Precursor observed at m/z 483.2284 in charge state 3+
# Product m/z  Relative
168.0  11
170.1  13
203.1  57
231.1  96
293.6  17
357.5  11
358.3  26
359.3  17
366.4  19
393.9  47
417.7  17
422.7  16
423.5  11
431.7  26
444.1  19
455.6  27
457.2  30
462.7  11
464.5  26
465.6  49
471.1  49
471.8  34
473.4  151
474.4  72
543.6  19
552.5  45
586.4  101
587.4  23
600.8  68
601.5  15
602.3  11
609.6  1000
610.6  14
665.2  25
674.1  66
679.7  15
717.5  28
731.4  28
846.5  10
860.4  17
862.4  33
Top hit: TENEKEMIDNPK [99%]
Source protein: Large ribosomal subunit protein uL6 (rplF, Q8A491)
Protein positions: 53-64
Taxon: Bacteroides thetaiotaomicron
Termini: one end was not made by the enzyme
Order taken from the database: E4-K5, N10-K12
Annotation: {"y3": 358.3, "y4": 473.4, "y5": 586.4, "y6": 717.5, "y7": 846.5, "y9++": 552.5, "y10++": 609.6, "y11++": 674.1, "b2": 231.1, "b6": 731.4, "b7": 862.4, "b7++": 431.7, "b4-NH3": 457.2, "a2": 203.1, "y5 M+1": 587.4}

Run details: Species sampled: Bacteroides thetaiotaomicron. Sample details: strain: 3731. Digested with trypsin. For these measurements the instrument was LTQ Orbitrap Classic. Fragments were measured at unit resolution, so match them within 0.5 m/z.